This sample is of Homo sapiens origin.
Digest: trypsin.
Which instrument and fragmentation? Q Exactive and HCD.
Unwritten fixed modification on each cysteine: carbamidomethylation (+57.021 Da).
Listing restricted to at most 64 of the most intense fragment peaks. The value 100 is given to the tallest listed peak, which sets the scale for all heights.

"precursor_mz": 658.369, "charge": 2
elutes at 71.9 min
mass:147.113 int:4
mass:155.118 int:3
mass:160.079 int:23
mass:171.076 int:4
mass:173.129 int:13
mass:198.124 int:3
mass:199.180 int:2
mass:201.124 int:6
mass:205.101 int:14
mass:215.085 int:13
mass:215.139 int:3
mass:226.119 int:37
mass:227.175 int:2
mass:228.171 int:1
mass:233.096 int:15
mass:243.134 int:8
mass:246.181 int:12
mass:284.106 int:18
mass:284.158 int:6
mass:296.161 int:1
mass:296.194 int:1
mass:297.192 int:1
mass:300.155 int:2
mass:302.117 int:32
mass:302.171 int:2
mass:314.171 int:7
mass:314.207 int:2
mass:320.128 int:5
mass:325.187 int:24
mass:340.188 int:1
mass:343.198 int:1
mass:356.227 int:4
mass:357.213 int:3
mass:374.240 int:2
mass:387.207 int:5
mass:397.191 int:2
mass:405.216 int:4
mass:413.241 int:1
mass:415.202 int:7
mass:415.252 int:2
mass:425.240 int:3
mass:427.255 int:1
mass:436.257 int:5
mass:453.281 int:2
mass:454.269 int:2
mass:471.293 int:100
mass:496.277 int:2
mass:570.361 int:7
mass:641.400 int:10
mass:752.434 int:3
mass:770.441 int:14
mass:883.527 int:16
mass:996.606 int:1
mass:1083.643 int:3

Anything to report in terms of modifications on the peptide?
Negative.

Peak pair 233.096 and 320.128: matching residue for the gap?
A difference of 87.032 is observed; it matches serine (S), residue mass 87.032.

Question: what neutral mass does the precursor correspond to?
Result 1314.723 Da; calc: (m/z − 1.00728) × 2.

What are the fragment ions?
ion	m/z
y1	147.113
y2	246.181
y3	374.240
y4	471.293
y5	570.361
y6	641.400
y7	770.441
y8	883.527
y9	996.606
y10	1083.643
b2	233.096
b3	320.128
y2-H2O	228.171
y3-H2O	356.227
y3-NH3	357.213
y4-H2O	453.281
y4-NH3	454.269
y7-H2O	752.434
b2-H2O	215.085
b3-H2O	302.117
b4-H2O	415.202
a2	205.101
internal-SI-CO	173.129
internal-PQ-CO	198.124
internal-IL-CO	199.180
internal-SI	201.124
internal-LE-CO	215.139
internal-PQ	226.119
internal-IL	227.175
internal-LE	243.134
internal-TSI-H2O	284.158
internal-LEA-H2O	296.161
internal-SIL-H2O	296.194
internal-EAV	300.155
internal-TSI	302.171
internal-LEA	314.171
internal-SIL	314.207
internal-VPQ	325.187
internal-LEAV	413.241
internal-TSIL	415.252
internal-ILEA	427.255

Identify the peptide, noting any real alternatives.
MTSILEAVPQVK - 0.99

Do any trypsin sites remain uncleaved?
No.

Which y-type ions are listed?
y1, y2, y3, y4, y5, y6, y7, y8, y9 and y10.

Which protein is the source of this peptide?
GMP reductase 1 (GMPR, P36959), residues 113 to 124.

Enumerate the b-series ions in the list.
b2 and b3.